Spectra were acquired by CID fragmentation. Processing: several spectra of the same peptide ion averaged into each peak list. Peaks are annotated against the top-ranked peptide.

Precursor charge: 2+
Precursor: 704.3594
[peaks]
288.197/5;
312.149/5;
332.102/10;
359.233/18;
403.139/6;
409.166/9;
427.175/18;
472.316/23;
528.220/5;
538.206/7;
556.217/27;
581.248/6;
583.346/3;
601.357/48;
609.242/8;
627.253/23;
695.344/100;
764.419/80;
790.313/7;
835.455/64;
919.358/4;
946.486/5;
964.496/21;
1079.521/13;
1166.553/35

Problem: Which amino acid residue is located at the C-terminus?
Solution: R, that is, arginine.

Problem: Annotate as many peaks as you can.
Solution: 288.197 y2 | 312.149 b3-NH3 | 332.102 SDE internal | 359.233 y3 | 403.139 SDEA internal | 427.175 b4-NH3 | 472.316 y4 | 556.217 b5-NH3 | 583.346 y5-H2O | 601.357 y5 | 627.253 b6-NH3 | 695.344 prec-H2O 2+ | 764.419 y6 | 790.313 b7-NH3 | 835.455 y7 | 919.358 b8-NH3 | 946.486 y8-H2O | 964.496 y8 | 1079.521 y9 | 1166.553 y10

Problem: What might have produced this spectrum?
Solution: QLSDEAYEIALR
Confidence: 99%

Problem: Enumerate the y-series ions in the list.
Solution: y2, y3, y4, y5, y6, y7, y8, y9 and y10.

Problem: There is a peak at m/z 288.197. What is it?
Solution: You are looking at y2 at m/z 288.197, which corresponds to the last 2 residues (LR), charge 1+.

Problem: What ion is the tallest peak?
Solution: What appears at m/z 695.344 is prec-H2O 2+, namely the whole peptide after loss of water.